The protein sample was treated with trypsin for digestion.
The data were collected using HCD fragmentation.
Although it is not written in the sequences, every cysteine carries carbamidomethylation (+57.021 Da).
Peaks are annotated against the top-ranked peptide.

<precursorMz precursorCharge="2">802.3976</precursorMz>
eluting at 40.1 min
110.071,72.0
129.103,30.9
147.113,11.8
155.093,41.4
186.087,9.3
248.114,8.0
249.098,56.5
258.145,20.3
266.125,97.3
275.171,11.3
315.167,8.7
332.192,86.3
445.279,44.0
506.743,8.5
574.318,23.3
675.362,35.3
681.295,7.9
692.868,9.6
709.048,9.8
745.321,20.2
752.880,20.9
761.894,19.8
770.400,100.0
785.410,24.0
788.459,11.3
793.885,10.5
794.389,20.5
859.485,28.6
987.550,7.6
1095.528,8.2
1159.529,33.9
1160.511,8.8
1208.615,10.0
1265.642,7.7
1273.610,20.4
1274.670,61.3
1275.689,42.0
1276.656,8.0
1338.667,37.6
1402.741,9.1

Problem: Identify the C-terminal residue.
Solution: It is lysine (K).

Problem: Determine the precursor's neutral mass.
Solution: In daltons, 1602.781, from (m/z − 1.00728) × 2.

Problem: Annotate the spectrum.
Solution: {"110.071": "immonium H", "129.103": "y1-H2O", "147.113": "y1", "186.087": "internal QG", "248.114": "b2-H2O", "249.098": "b2-NH3", "258.145": "y2-NH3", "266.125": "b2", "275.171": "y2", "315.167": "y3-NH3", "332.192": "y3", "445.279": "y4", "506.743": "b9-H2O++", "574.318": "y5", "675.362": "y6", "745.321": "b6", "770.400": "precursor-CH4SO++", "788.459": "y7", "793.885": "precursor-NH3++", "859.485": "y8", "987.550": "y9", "1095.528": "b10-CH4SO", "1159.529": "b10", "1274.670": "y12-CH4SO", "1338.667": "y12", "1402.741": "y13-CH4SO"}

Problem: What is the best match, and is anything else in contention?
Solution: HQGM(ox)FQALTEIGQK (confidence 99%)

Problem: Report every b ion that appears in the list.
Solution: b2, b6 and b10.